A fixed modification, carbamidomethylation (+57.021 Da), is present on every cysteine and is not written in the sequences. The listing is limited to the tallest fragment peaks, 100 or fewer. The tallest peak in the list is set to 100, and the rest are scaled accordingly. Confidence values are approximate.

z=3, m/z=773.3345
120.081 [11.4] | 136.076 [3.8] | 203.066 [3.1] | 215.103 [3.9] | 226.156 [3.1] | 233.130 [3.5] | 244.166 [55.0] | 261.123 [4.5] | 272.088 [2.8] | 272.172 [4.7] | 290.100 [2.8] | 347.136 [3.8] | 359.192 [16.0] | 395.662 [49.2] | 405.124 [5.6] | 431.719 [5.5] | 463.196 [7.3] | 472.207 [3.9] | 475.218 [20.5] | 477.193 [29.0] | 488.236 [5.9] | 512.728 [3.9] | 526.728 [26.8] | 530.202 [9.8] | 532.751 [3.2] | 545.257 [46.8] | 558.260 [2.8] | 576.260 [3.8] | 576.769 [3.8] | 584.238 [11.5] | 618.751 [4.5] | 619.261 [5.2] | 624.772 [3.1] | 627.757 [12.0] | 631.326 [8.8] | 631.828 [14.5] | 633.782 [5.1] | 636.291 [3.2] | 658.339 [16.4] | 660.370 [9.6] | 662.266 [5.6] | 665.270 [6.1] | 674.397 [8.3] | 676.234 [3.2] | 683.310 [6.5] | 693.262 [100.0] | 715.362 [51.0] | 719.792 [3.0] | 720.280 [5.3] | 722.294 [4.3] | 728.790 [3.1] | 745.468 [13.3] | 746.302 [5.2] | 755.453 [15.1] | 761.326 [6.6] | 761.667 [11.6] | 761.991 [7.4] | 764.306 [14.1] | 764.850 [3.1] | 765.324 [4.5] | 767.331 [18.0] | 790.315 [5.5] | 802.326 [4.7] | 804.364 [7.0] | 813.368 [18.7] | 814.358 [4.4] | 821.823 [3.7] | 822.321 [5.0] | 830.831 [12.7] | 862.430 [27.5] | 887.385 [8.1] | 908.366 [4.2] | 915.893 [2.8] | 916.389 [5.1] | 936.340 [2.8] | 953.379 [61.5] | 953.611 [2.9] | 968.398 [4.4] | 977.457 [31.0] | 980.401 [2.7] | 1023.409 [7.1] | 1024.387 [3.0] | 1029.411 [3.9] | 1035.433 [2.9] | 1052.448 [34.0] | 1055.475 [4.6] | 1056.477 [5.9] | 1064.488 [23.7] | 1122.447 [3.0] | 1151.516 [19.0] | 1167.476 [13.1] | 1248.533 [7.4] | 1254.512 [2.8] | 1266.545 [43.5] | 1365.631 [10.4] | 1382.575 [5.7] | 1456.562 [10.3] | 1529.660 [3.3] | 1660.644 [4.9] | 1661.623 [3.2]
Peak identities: 120.081 is F immonium, 136.076 is Y immonium, 203.066 is int(DS), 215.103 is int(VD), 226.156 is y2-H2O, 233.130 is int(YP-CO), 244.166 is y2, 261.123 is int(YP), 272.088 is int(DSS-H2O), 290.100 is int(DSS), 347.136 is b5++, 359.192 is y3, 395.662 is b6++, 405.124 is int(DSSD), 431.719 is y8++, 475.218 is int(PYVD), 477.193 is b7++, 488.236 is y4, 526.728 is b8++, 530.202 is b4, 532.751 is y10++, 545.257 is y5, 576.260 is y11++, 584.238 is b9++, 618.751 is b10-H2O++, 624.772 is y12-H2O++, 627.757 is b10++, 633.782 is y12++, 658.339 is y6, 662.266 is b11-H2O++, 665.270 is a5, 676.234 is b5-NH3, 683.310 is y13++, 693.262 is b5, 715.362 is y7, 719.792 is b12-H2O++, 720.280 is b12-NH3++, 728.790 is b12++, 764.850 is y14++, 767.331 is precursor-H2O+++, 790.315 is b6, 802.326 is b13++, 804.364 is y15-H2O++, 813.368 is y15++, 821.823 is b14-H2O++, 822.321 is b14-NH3++, 830.831 is b14++, 862.430 is y8, 887.385 is b15++, 915.893 is b16++, 916.389 is b16++ isotope, 936.340 is b7-NH3, 953.379 is b7, 977.457 is y9, 980.401 is b17++, 1029.411 is b18-NH3++, 1035.433 is b8-NH3, 1052.448 is b8, 1064.488 is y10, 1151.516 is y11, 1167.476 is b9, 1248.533 is y12-H2O, 1254.512 is b10, 1266.545 is y12, 1365.631 is y13, 1456.562 is b12, 1660.644 is b14
Proposed peptides:
- HDYNYPYVDSSDFGLGEDPK [99%]
Modified residues: none
Precursor error: +0.2 ppm
Share of listed intensity explained: 82%
Bonds covered: 15 of 19
Observed mass: 2316.982 Da
Order not shown by the fragments: H1-N4, P19-K20

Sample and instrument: Precursors were fragmented using HCD. These are synthetic peptides, not a digest.